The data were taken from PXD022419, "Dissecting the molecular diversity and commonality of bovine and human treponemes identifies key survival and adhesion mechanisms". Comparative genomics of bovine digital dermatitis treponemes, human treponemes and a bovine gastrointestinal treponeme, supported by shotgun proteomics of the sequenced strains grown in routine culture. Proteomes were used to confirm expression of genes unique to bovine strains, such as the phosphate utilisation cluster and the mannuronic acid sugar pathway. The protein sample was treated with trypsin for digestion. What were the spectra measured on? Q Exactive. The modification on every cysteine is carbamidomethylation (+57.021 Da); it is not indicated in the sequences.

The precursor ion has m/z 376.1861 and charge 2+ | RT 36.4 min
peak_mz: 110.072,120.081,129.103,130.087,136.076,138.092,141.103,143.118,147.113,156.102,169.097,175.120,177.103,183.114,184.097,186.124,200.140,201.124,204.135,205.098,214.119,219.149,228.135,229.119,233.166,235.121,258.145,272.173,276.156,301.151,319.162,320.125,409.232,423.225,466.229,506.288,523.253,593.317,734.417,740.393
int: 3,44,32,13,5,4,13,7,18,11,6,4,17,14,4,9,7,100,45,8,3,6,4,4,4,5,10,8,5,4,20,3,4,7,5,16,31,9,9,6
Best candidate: DLGFDGK 99%
Mods: none
Precursor error: +3.8 ppm
Share of listed intensity explained: 69%
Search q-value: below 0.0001
Precursor neutral mass: 750.358 Da
Order not shown by the fragments: D1-L2
Fragment annotation: immonium F (120.081); y1-18 (129.103); y1-17 (130.087); y1 (147.113); GF-28 internal (177.103); y2-18 (186.124); a2 (201.124); y2 (204.135); GF internal (205.098); b2 (229.119); a3 (258.145); y3-18 (301.151); y3 (319.162); GFD internal (320.125); y4 (466.229); y5 (523.253)